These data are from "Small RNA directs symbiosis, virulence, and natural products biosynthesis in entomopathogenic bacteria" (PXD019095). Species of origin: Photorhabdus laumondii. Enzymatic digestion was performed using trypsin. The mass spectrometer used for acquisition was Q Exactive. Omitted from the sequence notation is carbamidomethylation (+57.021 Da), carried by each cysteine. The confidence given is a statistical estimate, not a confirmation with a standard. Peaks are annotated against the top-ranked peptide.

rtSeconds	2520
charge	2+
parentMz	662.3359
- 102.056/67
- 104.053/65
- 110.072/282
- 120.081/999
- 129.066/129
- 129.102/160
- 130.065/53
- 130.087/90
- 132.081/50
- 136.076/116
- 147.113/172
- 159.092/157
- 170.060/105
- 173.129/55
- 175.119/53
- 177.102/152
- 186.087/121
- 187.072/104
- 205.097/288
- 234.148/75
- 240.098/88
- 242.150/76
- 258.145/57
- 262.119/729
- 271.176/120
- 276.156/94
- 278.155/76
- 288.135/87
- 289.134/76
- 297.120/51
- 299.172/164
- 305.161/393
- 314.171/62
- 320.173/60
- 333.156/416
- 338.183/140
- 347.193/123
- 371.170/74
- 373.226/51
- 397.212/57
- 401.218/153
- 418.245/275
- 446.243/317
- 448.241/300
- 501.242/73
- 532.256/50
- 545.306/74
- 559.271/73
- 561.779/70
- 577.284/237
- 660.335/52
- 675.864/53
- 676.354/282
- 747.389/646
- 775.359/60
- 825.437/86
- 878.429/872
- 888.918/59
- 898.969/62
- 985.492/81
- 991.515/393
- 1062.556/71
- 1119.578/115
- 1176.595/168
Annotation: {"y1": 147.113, "y2": 276.156, "y3": 347.193, "y4": 448.241, "y6": 676.354, "y8": 878.429, "y9": 991.515, "y10": 1062.556, "y11": 1119.578, "y12": 1176.595, "b2": 205.097, "b3": 262.119, "b4": 333.156, "b5": 446.243, "b6": 577.284, "b8": 747.389, "y1-H2O": 129.102, "y1-NH3": 130.087, "y2-H2O": 258.145, "b6-H2O": 559.271, "a2": 177.102, "a4": 305.161, "a5": 418.245, "int. GA": 129.066, "int. GGA": 186.087, "int. GAL": 242.150, "int. GGAL": 299.172, "Imm-E": 102.056, "Imm-M": 104.053, "Imm-F": 120.081}
Peptide: FGGALMAVETAEK
Assignment confidence: very strong
Lower-ranked matches: none
PTMs: none; Calculated mass: 1322.6540 Da; Mass error: +2.4 ppm; Cleavages seen: 12 of 12; Stretches of unproven order: none